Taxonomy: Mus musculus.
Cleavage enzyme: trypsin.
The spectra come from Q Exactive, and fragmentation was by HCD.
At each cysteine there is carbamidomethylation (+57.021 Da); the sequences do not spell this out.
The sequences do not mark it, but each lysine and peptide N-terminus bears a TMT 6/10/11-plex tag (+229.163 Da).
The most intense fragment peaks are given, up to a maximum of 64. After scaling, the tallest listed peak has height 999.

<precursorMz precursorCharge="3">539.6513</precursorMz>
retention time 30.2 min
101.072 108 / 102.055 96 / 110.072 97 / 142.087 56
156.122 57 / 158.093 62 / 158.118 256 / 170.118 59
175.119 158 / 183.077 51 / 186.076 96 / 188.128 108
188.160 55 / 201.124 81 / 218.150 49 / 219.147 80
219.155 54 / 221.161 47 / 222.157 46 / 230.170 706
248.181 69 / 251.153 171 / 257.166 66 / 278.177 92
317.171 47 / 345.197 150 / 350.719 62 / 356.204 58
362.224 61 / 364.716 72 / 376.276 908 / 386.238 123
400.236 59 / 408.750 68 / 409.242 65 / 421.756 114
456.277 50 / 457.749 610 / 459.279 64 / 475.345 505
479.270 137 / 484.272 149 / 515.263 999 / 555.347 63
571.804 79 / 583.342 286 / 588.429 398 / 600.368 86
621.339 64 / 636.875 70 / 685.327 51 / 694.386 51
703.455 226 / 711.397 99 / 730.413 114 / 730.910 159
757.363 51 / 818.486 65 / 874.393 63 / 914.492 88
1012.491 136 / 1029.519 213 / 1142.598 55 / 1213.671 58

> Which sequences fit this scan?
{"DRVQADDLVK": "99%"}

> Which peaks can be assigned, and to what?
101.07: Q immonium | 230.17: cleaved tag | 251.15: b(2)²⁺ | 345.20: b(1) | 356.20: b(4)-NH3²⁺ | 364.72: b(4)²⁺ | 376.28: y(1) | 400.24: b(5)²⁺ | 457.75: b(6)²⁺ | 475.35: y(2) | 484.27: b(2)-NH3 | 515.26: b(7)²⁺ | 571.80: b(8)²⁺ | 583.34: b(3)-NH3 | 588.43: y(3) | 600.37: b(3) | 621.34: b(9)²⁺ | 636.88: y(9)²⁺ | 703.46: y(4) | 711.40: b(4)-NH3 | 818.49: y(5) | 914.49: b(6) | 1012.49: b(7)-NH3 | 1029.52: b(7) | 1142.60: b(8)

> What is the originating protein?
Prolyl 3-hydroxylase 1 (P3h1, Q3V1T4), residues 689 to 698.

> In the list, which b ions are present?
b1, b2, b3, b4, b5, b6, b7, b8 and b9.

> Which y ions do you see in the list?
y1, y2, y3, y4, y5 and y9.

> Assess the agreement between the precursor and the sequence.
We calculate m/z 539.6506, so the error is +1.3 ppm.